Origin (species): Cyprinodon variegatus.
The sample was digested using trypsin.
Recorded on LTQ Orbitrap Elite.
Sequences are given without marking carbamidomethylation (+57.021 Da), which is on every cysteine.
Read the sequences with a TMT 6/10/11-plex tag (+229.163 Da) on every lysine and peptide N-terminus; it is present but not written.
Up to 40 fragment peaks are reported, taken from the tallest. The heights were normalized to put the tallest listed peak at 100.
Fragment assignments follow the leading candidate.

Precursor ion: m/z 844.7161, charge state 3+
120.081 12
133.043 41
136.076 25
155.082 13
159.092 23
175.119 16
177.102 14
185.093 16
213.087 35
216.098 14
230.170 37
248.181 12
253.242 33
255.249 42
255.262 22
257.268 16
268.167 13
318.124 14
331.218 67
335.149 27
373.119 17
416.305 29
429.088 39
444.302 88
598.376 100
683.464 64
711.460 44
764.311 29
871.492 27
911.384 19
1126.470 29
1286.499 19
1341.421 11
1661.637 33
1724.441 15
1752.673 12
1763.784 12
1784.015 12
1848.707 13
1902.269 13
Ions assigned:
120.081 → immonium F
133.043 → immonium C(cam)
136.076 → immonium Y
155.082 → int PG
159.092 → immonium W
175.119 → y1
185.093 → int PD-CO
213.087 → int PD
216.098 → int SQ
230.170 → tag ion
268.167 → int IPG
318.124 → y2-NH3
331.218 → b1
335.149 → y2
373.119 → int CPD
416.305 → a2
444.302 → b2
598.376 → b4
683.464 → a5
711.460 → b5
764.311 → y5
871.492 → b6
911.384 → y6
1126.470 → y8
1286.499 → y9
1661.637 → y12
Peptide call: TIPGLCPDYCSQFWNECR
Match confidence: 99%
Next best: none
PTMs: only the fixed ones; Formula: C107[13C]4H163N28[15N]O33S3; Calculated mass: 2531.1235 Da; Precursor error: +1.2 ppm; From protein: HHIP like 1 (A0A3Q2EC14); Residues the ladder does not order: P3-G4, P7-Y9, S11-Q12, W14-E16